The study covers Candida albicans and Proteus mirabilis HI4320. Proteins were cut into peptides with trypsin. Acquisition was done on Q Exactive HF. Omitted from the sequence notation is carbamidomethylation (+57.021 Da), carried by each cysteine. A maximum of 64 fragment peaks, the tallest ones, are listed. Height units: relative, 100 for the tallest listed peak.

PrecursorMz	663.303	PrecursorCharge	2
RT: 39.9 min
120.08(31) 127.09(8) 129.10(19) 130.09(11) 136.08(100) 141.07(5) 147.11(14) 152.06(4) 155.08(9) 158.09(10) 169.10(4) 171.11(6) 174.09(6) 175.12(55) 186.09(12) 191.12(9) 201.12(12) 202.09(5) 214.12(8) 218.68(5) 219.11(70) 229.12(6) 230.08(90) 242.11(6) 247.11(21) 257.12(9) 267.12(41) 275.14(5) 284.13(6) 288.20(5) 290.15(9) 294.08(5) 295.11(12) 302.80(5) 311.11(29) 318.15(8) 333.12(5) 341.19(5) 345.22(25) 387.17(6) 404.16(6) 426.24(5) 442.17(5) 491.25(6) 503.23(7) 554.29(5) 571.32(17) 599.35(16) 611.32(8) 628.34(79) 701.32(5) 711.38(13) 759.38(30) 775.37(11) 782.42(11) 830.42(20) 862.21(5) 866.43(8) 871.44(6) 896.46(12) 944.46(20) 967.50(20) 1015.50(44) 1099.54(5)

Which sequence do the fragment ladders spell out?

Precursor record: m/z 663.303 | charge 2+ | neutral mass 1324.591 Da.

Beginning at water plus a proton (19.018), read the y ions from the C-terminus:
y1 175.12: +156.10 = R
y2 288.20: +113.08 = L/I
y3 345.22: +57.02 = G
y5 571.32: +226.10 = a gap that fits E + P (order open)
y6 628.34: +57.02 = G
y7 759.38: +131.04 = M
y8 830.42: +71.04 = A
y9 944.46: +114.04 = N
y10 1015.50: +71.04 = A
Subtract the last y ion from the whole peptide (MH+): 310.10 = a gap that fits M(+15.99) + Y (order open)

That gives [gap 310.10]ANAMG[gap 226.10]GLR; these steps do not settle the rest. Mass does not tell L from I, so L stands for either.

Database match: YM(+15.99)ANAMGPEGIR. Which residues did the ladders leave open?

Gap 310.10 -> YM(+15.99) (310.099)
Gap 226.10 -> PE (226.095)
Total: 1324.590 Da calculated, 1324.591 Da from the precursor.

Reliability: almost certain, 99%
Peak annotations: 136.08 Imm-Y, 628.34 y6, 175.12 y1, 1015.50 y10, 759.38 y7, 311.11 b2, 345.22 y3, 247.11 b2-CH4SO, 830.42 y8, 944.46 y9, 571.32 y5, 186.09 AN internal, 158.09 y1-NH3, 155.08 GP internal, 257.12 ANA internal, 611.32 y6-NH3, 127.09 GP-CO internal, 318.15 b3-CH4SO, 171.11 GI internal, 284.13 GPE internal, 404.16 M(+15.99)ANA internal, 333.12 M(+15.99)AN internal, 554.29 y5-NH3, 288.20 y2